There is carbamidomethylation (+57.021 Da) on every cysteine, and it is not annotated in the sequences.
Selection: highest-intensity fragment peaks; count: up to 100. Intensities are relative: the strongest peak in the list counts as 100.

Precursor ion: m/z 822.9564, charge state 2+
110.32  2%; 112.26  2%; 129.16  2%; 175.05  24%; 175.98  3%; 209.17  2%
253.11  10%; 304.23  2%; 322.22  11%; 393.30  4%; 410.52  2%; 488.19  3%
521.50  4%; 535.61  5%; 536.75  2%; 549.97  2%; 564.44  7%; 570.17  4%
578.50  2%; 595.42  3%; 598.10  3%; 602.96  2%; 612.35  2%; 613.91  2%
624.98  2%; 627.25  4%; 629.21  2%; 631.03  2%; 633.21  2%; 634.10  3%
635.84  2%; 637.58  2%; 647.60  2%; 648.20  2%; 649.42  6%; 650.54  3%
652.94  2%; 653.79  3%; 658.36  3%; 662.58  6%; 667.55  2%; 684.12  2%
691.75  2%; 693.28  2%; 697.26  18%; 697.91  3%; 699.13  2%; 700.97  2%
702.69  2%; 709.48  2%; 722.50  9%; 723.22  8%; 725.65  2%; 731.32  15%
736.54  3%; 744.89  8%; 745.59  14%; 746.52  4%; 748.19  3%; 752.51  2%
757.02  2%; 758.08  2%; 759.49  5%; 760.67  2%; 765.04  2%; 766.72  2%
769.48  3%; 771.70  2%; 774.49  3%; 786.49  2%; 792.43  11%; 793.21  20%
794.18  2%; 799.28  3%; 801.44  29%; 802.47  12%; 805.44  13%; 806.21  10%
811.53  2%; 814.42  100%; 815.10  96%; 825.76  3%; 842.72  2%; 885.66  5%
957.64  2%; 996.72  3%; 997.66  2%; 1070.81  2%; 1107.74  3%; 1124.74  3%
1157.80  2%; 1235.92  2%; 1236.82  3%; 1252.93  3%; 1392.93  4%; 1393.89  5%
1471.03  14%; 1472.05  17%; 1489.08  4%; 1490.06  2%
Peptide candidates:
1) ALHAQGAHVALSGTRR [0.99]
Formula: C69H117N27O20 | Calculated mass: 1643.8968 Da | Explained intensity: 31% | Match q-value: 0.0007 | From protein: 3-oxoacyl-[acyl-carrier-protein] reductase (fabG, A0A1P8QKX0) | Residues: 25-40 | Organism: Methylorubrum extorquens | Order not fixed by the main ion series: A1-L2, A10-R15
Peak annotations: prec-H2O++ = 814.42, y1 = 175.05, y14++ = 731.32, b15 = 1471.03, b3 = 322.22, b7 = 649.42, b9 = 885.66, b4 = 393.30, b5 = 521.50, b8-NH3 = 769.48, b7 isotope = 650.54, y11 = 1124.74, y11-NH3 = 1107.74, y9 = 996.72, b8 = 786.49, immonium H = 110.32, b6 = 578.50, y9 isotope = 997.66, b3-H2O = 304.23

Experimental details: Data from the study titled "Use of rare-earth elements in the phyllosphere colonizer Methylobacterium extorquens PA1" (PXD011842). The sample derives from Methylorubrum extorquens PA1. Conditions of this sample: strain: PA1; material: bacterial cells. Digestion was done with trypsin. Peptides were fragmented with HCD and the spectra were recorded on Orbitrap Fusion. Low-resolution MS/MS; allow 0.5 m/z on fragment masses.